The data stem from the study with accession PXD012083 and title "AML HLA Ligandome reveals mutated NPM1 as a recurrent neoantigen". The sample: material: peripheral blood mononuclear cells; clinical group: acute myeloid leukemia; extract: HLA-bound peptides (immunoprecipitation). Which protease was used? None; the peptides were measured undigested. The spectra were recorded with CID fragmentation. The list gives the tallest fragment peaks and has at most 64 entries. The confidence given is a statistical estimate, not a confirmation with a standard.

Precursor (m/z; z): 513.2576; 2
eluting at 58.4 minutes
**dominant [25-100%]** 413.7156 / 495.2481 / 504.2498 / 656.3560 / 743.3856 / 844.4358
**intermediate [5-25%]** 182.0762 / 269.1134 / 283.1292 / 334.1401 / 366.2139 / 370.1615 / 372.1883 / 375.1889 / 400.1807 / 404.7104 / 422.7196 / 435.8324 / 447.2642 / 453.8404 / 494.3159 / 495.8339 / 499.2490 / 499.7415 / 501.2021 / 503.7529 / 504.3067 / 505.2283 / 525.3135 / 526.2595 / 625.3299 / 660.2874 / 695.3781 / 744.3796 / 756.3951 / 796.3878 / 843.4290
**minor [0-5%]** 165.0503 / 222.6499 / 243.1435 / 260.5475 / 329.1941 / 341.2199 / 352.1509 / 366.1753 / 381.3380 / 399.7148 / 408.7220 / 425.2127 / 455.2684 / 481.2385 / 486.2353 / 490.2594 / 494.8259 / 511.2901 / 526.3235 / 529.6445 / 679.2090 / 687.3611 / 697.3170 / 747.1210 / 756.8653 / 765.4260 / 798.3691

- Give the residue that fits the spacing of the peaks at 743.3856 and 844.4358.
  The spacing comes out at 101.0502. That corresponds to threonine (T), residue mass 101.0477.

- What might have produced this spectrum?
  ARTPVMSTY (99%)

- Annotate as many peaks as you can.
  y2 = 283.1292, b3 = 329.1941, y3-H2O = 352.1509, y3 = 370.1615, b8-H2O^2+ = 413.7156, b8^2+ = 422.7196, y4 = 501.2021, prec-H2O^2+ = 504.2498, b5 = 525.3135, b6 = 656.3560, y6 = 697.3170, b7 = 743.3856, y7 = 798.3691, b8 = 844.4358

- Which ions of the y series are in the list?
  y2, y3, y4, y6 and y7.